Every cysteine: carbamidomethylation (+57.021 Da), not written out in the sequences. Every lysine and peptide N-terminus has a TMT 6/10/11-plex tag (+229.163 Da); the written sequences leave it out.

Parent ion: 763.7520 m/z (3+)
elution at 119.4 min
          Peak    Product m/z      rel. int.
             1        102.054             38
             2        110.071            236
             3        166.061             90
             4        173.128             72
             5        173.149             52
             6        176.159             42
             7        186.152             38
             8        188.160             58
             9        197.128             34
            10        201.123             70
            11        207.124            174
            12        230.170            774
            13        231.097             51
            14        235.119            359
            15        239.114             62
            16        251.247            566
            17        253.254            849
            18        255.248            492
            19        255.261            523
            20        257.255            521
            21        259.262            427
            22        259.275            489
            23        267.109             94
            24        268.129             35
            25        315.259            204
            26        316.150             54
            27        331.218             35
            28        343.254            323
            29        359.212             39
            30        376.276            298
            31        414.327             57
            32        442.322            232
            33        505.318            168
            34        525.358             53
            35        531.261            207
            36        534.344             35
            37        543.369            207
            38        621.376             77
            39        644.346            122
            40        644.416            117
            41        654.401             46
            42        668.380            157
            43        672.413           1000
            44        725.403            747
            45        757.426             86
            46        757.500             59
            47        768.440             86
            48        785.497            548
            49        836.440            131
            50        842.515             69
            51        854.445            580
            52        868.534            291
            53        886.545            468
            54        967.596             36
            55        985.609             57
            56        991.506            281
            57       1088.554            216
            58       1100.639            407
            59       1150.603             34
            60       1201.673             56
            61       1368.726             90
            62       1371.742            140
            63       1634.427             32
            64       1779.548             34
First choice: LVTELTVN[Deamidated]TPHEGYEK
Estimated confidence: very strong, 99%
Alternatives: none found
PTMs: deamidation on N8; Calculated mass: 2288.2306 Da; Precursor error: +1.6 ppm; Backbone bonds with an ion: 15 of 15; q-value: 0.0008; Measured neutral mass: 2288.234 Da; Order not shown by the fragments: none
Interpreted peaks:
102.054 → immonium E
110.071 → immonium H
173.128 → internal VT-CO
201.123 → internal VT
207.124 → internal PH-CO
230.170 → tag ion
231.097 → internal TE
235.119 → internal PH
239.114 → internal HE-CO
267.109 → internal HE
315.259 → a1
316.150 → internal TVN[Deamidated]
343.254 → b1
376.276 → y1
414.327 → a2
442.322 → b2
505.318 → y2
525.358 → b3-H2O
543.369 → b3
644.416 → a4
654.401 → b4-H2O
668.380 → y3
672.413 → b4
725.403 → y4
757.500 → a5
785.497 → b5
836.440 → y5-H2O
854.445 → y5
868.534 → b6-H2O
886.545 → b6
967.596 → b7-H2O
985.609 → b7
991.506 → y6
1088.554 → y7
1100.639 → b8

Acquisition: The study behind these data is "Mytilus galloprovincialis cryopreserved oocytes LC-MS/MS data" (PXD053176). The sample was taken from Mytilus galloprovincialis. Sample conditions: material: oocytes; multiplexed conditions: seawater control, DMSO 1.5 M, ethylene glycol 1.5 M, each cryoprotectant with flash freezing or monitored slow freezing; fraction: 4. The protease here was trypsin. MS instrument: LTQ Orbitrap Elite.